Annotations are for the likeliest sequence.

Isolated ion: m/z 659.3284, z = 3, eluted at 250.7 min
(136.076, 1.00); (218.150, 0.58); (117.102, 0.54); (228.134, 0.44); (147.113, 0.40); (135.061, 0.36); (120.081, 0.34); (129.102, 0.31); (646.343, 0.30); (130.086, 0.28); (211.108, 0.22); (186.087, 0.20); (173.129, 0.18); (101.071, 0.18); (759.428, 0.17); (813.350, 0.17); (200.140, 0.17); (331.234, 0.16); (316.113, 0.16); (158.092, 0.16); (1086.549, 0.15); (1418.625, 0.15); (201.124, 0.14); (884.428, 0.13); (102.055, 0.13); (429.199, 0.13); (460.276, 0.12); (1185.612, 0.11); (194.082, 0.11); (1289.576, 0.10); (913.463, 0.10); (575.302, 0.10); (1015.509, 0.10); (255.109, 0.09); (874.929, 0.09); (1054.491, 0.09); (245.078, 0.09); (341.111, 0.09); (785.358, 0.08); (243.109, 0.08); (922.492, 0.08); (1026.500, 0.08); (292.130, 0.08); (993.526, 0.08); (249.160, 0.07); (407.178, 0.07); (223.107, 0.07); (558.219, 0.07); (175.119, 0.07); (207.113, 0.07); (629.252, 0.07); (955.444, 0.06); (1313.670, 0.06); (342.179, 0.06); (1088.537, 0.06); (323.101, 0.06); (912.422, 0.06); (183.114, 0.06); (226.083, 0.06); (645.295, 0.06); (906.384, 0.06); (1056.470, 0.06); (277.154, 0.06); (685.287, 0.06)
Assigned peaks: nothing assigned
Candidates: none found

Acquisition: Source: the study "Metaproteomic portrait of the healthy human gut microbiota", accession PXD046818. Experimental condition: organism: human gut metagenome; material: feces; clinical group: healthy. The sample was digested using trypsin. MS/MS on orbitrap, fragmentation by HCD.